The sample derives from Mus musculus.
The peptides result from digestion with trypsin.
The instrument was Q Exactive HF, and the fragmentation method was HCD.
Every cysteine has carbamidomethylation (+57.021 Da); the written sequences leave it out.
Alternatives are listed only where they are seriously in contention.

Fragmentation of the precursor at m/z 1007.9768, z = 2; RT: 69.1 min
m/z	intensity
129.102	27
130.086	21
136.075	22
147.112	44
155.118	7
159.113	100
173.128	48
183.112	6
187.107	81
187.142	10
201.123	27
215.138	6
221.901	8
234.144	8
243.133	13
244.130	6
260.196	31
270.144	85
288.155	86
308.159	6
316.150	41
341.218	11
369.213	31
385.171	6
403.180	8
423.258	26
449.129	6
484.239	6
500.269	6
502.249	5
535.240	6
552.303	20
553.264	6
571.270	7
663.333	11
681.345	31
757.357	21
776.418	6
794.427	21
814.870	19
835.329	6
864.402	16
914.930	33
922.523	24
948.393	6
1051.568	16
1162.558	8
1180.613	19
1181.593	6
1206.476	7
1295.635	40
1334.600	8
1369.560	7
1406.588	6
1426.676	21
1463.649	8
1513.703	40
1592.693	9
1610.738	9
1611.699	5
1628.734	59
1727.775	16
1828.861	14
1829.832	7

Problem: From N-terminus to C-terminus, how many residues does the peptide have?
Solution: 17 amino acid residues.

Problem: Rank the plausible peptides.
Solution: SVTVDSMDEEKIEEYLK (0.99)

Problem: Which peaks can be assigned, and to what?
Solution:
- 147.112: y1
- 260.196: y2
- 423.258: y3
- 552.303: y4
- 681.345: y5
- 794.427: y6
- 922.523: y7
- 1051.568: y8
- 1180.613: y9
- 1295.635: y10
- 1426.676: y11
- 1513.703: y12
- 757.357: y12++
- 1628.734: y13
- 814.870: y13++
- 864.402: y14++
- 1828.861: y15
- 914.930: y15++
- 187.107: b2
- 288.155: b3
- 502.249: b5
- 1334.600: b12
- 1463.649: b13
- 1592.693: b14
- 129.102: y1-H2O
- 130.086: y1-NH3
- 663.333: y5-H2O
- 776.418: y6-H2O
- 1611.699: y13-NH3
- 270.144: b3-H2O
- 369.213: b4-H2O
- 484.239: b5-H2O
- 571.270: b6-H2O
- 159.113: a2
- 173.128: int. VT-CO
- 183.112: int. VT-H2O
- 201.123: int. VT
- 215.138: int. IE-CO
- 243.133: int. IE
- 316.150: int. TVD
- 403.180: int. TVDS
- 449.129: int. DSMD
- 500.269: int. EEKI
- 535.240: int. IEEY
- 136.075: Imm-Y

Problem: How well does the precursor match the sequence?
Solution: The error is -3.1 ppm relative to the theoretical m/z of 1007.9799.

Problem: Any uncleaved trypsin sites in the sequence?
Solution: Yes; the enzyme missed 1, after K11.